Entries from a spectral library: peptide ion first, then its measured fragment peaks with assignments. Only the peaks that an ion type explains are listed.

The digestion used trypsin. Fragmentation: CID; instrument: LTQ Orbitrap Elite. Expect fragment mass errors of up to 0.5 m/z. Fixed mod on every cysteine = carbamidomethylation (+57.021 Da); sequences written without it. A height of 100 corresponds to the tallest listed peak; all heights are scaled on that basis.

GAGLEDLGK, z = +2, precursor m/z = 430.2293
129.05 12 b2
186.11 9 b3
204.19 7 y2
299.22 18 b4 or y3-H2O
317.28 17 y3
366.26 36 y7++
525.32 11 b6-H2O
543.21 9 b6
561.35 100 y5
674.43 12 y6
731.45 92 y7
Match probability: 0.99

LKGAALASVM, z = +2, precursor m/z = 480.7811
149.99 19 y1
249.08 16 y2
353.22 11 b4-NH3
407.21 29 y4
408.34 11 y4 13C
441.36 31 b5
520.45 43 y5
554.35 65 b6
555.32 14 b6 13C
591.33 18 y6
625.41 48 b7
712.41 44 b8
811.48 100 b9
812.45 18 b9 13C
Match probability: 0.99

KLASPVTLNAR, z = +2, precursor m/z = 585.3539
224.13 7 b2-H2O
242.17 9 b2
295.20 6 b3-H2O
313.22 5 b3
360.19 4 y3
372.27 4 a4
382.25 19 b4-H2O
385.78 7 y7++
400.26 14 b4
401.29 4 b4 13C
473.27 5 y4
673.41 7 y6
770.48 100 y7
771.47 52 y7 13C
839.50 4 y8-H2O
857.48 39 y8
858.49 23 y8 13C
910.52 6 y9-H2O
928.51 75 y9
929.52 42 y9 13C
1041.62 29 y10
1042.62 21 y10 13C
Match probability: 0.99

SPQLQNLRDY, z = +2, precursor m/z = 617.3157
295.10 12 b3-H2O
297.18 14 y2
313.25 12 b3
398.28 11 a4
408.26 11 b4-H2O
426.24 33 b4
453.22 61 y3
454.25 16 y3 13C
469.45 32 b8++
525.39 24 y8++
526.69 49 b9++
554.35 23 b5
555.41 11 b5 13C
566.26 36 y4
573.93 83 y9++
651.34 8 b6-NH3
668.38 9 b6
680.35 83 y5
681.40 42 y5 13C
763.47 9 b7-H2O
764.45 10 b7-NH3
781.51 14 b7
791.40 14 y6-NH3
792.38 10 y6-NH3 13C
808.41 100 y6
809.43 47 y6 13C
921.50 68 y7
922.50 30 y7 13C
937.52 19 b8
938.53 9 b8 13C
1049.55 20 y8
Match probability: 0.99